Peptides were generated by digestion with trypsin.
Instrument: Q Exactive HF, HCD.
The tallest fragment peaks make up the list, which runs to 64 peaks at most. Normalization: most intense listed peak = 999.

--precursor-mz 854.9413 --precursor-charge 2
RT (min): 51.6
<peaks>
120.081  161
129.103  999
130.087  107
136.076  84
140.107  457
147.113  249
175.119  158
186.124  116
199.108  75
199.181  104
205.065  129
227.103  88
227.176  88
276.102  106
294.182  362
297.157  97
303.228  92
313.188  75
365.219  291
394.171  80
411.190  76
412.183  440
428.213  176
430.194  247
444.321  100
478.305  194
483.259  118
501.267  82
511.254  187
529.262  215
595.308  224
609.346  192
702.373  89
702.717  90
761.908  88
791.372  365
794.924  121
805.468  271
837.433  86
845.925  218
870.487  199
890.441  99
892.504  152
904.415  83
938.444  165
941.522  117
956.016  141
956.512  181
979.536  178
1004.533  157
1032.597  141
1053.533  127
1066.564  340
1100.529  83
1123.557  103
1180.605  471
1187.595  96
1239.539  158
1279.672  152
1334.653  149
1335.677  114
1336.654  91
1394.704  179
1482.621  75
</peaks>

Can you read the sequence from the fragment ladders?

Since the precursor at m/z 854.9413 has charge 2+, its neutral mass is 1707.868 Da.

We read the y series from the C-terminus, starting from water plus a proton (19.018):
y1 147.113: +128.095 = K
y2 294.182: +147.069 = F
y3 365.219: +71.037 = A
y4 478.305: +113.086 = L/I
y5 609.346: +131.041 = M
y7 805.468: +196.122 = tentatively P + V, order unknown
y8 892.504: +87.036 = S
y9 979.536: +87.032 = S
y10 1066.564: +87.028 = S
y11 1180.605: +114.041 = N
y12 1279.672: +99.067 = V
y13 1394.704: +115.032 = D
Difference between MH+ and the last y ion: 314.17 = tentatively K + W, order unknown

For the b series, read from the N-terminus and start from a proton (1.007):
b? 430.194: +429.187 = residues not identified by this step
b? 529.262: +99.068 = V
b? 904.415: +375.153 = residues not identified by this step
b? 1100.529: +196.114 = tentatively P + V, order unknown

Combined: (314.17 Da)DVNSSS(196.114 Da)MLAFK. These steps give only the mass of each gap. Mass does not tell L from I, so L stands for either.

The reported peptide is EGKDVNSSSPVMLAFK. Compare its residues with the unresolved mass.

The gap of 314.17 is EGK, calculated 314.159.
The gap of 196.114 is PV, calculated 196.121.
Total: 1707.850 Da calculated, 1707.868 Da from the precursor.

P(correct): 90%
Peak assignments: 147.113 y1 +K | 294.182 y2 +F | 365.219 y3 +A | 478.305 y4 +L | 609.346 y5 +M | 805.468 y7 +PV | 892.504 y8 +S | 979.536 y9 +S | 1066.564 y10 +S | 1180.605 y11 +N | 1279.672 y12 +V | 1394.704 y13 +D | 761.908 y14^2+ +K | 430.194 b4 | 529.262 b5 +V | 904.415 b9 | 1100.529 b11 +PV | 129.103 y1-H2O | 130.087 y1-NH3 | 297.157 b3-H2O | 412.183 b4-H2O | 511.254 b5-H2O | 501.267 a5 | 845.925 p-H2O^2+ | 186.124 GK internal | 120.081 immonium F
Probable co-eluting peptide: ILDQGEDFPASEMTR, charge 2, m/z 854.90; its peaks: 175.119 y1 | 227.176 b2 | 791.372 y7 | 938.444 y8 | 1239.539 y11 | 1482.621 y13